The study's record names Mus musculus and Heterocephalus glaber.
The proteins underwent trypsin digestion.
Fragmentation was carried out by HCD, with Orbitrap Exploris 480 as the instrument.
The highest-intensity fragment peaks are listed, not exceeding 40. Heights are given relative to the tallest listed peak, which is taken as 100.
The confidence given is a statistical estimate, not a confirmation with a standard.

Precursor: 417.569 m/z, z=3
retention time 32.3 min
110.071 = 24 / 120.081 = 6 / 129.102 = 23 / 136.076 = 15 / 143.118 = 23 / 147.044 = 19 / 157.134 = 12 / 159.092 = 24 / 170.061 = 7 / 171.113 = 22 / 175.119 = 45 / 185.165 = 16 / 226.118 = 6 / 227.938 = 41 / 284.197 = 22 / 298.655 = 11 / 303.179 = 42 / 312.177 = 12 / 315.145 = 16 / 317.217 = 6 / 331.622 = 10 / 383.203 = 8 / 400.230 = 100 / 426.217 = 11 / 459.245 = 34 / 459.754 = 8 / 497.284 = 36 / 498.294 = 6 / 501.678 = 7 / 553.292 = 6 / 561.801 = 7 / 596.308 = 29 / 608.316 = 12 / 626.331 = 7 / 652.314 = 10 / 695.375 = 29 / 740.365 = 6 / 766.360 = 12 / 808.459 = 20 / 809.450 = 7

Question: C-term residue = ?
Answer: R (arginine).

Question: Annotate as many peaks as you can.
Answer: y_1 (175.12), y_2 (312.18), y_3 (459.25), y_4 (596.31), y_4++ (298.66), y_5 (695.38), y_6 (808.46), y_8++ (561.80), y_8-NH3++ (553.29), b_3-NH3 (426.22), internal IVHF (497.28), imm H (110.07), imm F (120.08), imm W (159.09)

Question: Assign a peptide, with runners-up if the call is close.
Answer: KWQIVHFHR, confident, 99%